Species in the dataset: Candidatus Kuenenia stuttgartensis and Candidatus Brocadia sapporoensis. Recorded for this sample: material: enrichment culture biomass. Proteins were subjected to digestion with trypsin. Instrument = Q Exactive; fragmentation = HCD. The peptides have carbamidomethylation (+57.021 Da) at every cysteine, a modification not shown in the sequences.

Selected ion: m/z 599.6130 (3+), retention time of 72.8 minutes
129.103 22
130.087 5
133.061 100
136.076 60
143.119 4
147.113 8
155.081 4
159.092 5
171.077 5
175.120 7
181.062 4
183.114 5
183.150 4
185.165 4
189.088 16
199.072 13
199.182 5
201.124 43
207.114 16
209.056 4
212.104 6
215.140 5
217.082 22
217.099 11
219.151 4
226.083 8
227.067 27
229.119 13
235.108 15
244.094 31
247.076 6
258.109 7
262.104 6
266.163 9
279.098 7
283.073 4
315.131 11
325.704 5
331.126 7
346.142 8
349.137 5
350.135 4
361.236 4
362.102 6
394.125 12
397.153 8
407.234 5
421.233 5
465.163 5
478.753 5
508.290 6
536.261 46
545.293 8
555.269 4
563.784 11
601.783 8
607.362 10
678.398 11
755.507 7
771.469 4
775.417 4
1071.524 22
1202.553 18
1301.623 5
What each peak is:
  133.061 y1
  136.076 imm. Y
  536.261 b9 2+
  201.124 internal EV-CO
  244.094 y2-H2O
  217.082 internal SE
  1071.524 b9
  1202.553 b10
  207.114 internal AY-CO
  189.088 internal SE-CO
  235.108 internal AY
  229.119 internal EV
  199.072 internal SE-H2O
  394.125 internal YDD
  678.398 b6
  607.362 b5
  266.163 b2
  601.783 b10 2+
  346.142 internal DMV
  331.126 y3-H2O
  279.098 internal YD
  262.104 y2
  362.102 internal DDM
  247.076 internal DM
  508.290 b4
  465.163 internal AYDD
  478.753 b8 2+
  1301.623 b11
  421.233 b7 2+
  349.137 y3
  350.135 internal AYD
  361.236 b3-H2O
Rank 1: HKLEVAYDDMVFSEN
Confidence: firm, 99%
Modifications: none
Molecular formula: C79H117N19O27S
Calculated monoisotopic mass: 1795.8087 Da
Bonds covered: 12 of 14
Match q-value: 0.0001
Protein match: Uncharacterized protein (KsCSTR_42190, Q1PXG4)
Location: 133-147
Protein's organism: Kuenenia stuttgartiensis
Neutral mass: 1795.817 Da
Residues whose order the peaks leave open: H1-K2, L3-E4